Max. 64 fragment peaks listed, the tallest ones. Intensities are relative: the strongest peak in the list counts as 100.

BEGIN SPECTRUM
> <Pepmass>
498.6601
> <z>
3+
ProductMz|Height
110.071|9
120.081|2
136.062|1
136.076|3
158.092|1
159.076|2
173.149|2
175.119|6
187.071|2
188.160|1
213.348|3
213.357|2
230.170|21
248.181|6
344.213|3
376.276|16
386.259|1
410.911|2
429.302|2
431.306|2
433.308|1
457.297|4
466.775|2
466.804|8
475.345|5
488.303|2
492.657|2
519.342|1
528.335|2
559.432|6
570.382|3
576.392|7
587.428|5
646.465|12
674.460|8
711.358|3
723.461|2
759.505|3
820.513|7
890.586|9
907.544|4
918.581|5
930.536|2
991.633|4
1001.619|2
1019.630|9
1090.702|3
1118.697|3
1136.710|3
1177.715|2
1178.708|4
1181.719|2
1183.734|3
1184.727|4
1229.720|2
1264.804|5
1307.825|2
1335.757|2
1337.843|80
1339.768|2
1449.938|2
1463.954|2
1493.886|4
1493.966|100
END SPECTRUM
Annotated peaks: parent+ (1493.966); tag ion (230.170); y1+ (376.276); a2+ (646.465); b5+ (1019.630); a4+ (890.586); b2+ (674.460); y3+ (576.392); y5+ (820.513); a1+ (559.432); y2+ (475.345); b4+ (918.581); b1+ (587.428); a5+ (991.633); y6+ (907.544); b6+ (1118.697); a6+ (1090.702); immonium F (120.081); y4+ (723.461); parent-H2O+++ (492.657); b5-H2O+ (1001.619); b3++ (386.259)
Hits: {"[TMT6plex]-K[TMT6plex]SPFTVK[TMT6plex]": "very high, 99%"}
Mods: a TMT 6/10/11-plex tag on the N-terminus, a TMT 6/10/11-plex tag on K1 and a TMT 6/10/11-plex tag on K7 | Error: -0.1 ppm | Matched intensity: 54% | Backbone bonds with an ion: 6 of 6 | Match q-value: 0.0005 | From protein: Probable E3 ubiquitin-protein ligase HERC4 (HERC4, Q5GLZ8) | Location: 336-342 | Protein's organism: Homo sapiens | Order taken from the database: none

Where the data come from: Sample species: Homo sapiens. Conditions of this sample: material: esophageal biopsy; multiplexed: Barrett's esophagus, paired adjacent normal and non-Barrett's control biopsies. Proteins were proteolysed with trypsin. The instrument was Q Exactive HF-X. Fragment m/z values are singly charged equivalents where a charge could be assigned, and as recorded otherwise.